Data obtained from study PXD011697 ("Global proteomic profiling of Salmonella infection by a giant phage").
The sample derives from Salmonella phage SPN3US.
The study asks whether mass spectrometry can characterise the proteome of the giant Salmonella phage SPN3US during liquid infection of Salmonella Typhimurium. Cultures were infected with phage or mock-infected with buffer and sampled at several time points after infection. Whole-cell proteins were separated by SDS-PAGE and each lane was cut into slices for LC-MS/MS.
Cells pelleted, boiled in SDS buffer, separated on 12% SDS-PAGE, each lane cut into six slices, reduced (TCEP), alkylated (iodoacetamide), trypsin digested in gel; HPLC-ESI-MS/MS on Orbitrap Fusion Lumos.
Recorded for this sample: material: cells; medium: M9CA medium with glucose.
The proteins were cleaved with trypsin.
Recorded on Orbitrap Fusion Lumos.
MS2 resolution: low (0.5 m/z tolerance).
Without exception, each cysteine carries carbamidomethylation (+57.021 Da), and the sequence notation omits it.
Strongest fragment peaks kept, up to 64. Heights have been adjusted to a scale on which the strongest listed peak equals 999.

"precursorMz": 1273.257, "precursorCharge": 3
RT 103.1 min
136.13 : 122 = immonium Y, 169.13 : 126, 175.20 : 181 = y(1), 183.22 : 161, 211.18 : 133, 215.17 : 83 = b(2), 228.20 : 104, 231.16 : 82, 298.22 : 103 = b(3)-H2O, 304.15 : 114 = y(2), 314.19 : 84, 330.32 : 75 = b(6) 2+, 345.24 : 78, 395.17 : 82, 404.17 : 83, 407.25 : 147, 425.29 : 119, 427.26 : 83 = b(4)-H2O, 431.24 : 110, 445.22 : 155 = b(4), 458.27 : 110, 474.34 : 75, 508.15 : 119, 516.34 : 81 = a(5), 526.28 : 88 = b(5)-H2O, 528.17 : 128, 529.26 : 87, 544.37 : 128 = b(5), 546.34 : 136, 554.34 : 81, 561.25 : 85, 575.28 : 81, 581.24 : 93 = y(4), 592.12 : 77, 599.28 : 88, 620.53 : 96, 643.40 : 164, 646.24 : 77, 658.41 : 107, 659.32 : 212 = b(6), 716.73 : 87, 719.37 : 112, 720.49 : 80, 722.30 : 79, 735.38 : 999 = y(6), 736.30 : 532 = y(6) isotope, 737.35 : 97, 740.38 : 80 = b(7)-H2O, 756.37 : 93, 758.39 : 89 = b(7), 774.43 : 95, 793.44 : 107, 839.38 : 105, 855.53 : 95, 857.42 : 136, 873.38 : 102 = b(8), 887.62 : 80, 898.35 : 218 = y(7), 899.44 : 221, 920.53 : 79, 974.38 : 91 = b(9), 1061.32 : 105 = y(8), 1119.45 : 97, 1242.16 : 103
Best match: ITTEVDVDTPAPLLTEYNVFYGCTGYYPGNYER (90%)
Mods: only the fixed ones | Calculated mass: 3816.7505 Da | Matched intensity: 45% | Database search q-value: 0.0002 | Protein: Putative virion structural protein 2 (SPN3US_0048, G5DEE1) | Residues: 631-663 | Stretches of unproven order: I1-T2, T3-E4, P10-G25, P28-G29, N30-Y31